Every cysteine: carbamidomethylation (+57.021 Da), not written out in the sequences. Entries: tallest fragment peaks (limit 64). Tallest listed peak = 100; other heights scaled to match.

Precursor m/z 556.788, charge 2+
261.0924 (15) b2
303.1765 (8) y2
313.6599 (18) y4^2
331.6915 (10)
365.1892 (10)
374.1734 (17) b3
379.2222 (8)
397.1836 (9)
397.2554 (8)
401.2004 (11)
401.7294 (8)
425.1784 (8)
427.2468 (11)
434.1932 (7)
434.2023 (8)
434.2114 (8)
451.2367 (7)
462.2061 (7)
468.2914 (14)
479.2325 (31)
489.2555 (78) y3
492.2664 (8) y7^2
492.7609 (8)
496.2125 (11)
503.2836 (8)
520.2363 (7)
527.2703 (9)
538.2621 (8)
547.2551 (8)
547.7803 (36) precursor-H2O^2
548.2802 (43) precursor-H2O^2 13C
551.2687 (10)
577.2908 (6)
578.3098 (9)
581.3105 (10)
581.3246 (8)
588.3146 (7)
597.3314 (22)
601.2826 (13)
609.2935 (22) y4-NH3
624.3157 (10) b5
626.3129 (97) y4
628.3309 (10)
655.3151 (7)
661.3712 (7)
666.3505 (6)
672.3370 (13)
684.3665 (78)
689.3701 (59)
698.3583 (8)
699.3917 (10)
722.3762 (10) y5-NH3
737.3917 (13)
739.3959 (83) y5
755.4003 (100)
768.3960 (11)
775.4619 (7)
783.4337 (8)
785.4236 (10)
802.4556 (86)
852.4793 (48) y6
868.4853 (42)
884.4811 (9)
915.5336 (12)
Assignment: EMILHWQR [99%]
Modifications: none
Monoisotopic mass: 1111.5597 Da
Backbone bonds with an ion: 6 of 7
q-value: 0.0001
Measured neutral mass: 1111.561 Da
Probably co-isolated: NNLHPIILASEAHLK (3+, m/z 557.32): y3 397.2554, y4 468.2914, b4 479.2325, y5 597.3314, y6 684.3665, b6 689.3701, y7 755.4003, b7 802.4556, y8 868.4853, b8 915.5336

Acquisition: The sample comes from Flavobacterium sp. F52. Recorded for this sample: strain: DSM2064 (UW101); material: whole cells; medium: minimal A medium with xyloglucan. The proteins were cleaved with trypsin. The instrument used was Orbitrap Fusion.